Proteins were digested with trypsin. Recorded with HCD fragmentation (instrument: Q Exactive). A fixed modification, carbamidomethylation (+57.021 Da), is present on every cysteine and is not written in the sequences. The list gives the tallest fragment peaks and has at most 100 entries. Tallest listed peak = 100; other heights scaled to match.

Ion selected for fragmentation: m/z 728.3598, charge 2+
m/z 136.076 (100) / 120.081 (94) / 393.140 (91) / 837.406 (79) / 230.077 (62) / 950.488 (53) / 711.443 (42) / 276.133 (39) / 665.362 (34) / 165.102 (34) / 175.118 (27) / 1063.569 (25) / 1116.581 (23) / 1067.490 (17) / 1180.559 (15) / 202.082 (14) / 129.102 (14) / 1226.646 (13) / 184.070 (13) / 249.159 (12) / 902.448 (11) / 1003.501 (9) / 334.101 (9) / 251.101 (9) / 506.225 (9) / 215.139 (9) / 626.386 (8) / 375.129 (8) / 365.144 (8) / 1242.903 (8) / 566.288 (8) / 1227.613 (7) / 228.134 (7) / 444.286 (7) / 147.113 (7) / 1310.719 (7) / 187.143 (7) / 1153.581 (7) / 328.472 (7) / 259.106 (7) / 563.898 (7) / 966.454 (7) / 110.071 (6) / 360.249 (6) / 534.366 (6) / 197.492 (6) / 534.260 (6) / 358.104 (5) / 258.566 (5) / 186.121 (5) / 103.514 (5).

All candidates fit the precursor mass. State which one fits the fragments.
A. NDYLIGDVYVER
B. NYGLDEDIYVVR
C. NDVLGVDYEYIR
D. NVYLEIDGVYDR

It is A, NDYLIGDVYVER.

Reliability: 99%
Labelled peaks: {"imm. Y": 136.076, "y1": 175.118, "a2": 202.082, "b2": 230.077, "a3": 365.144, "b3-H2O": 375.129, "b3": 393.140, "b4": 506.225, "y4": 566.288, "y5": 665.362, "y7": 837.406, "y8": 950.488, "y9": 1063.569, "y10": 1226.646}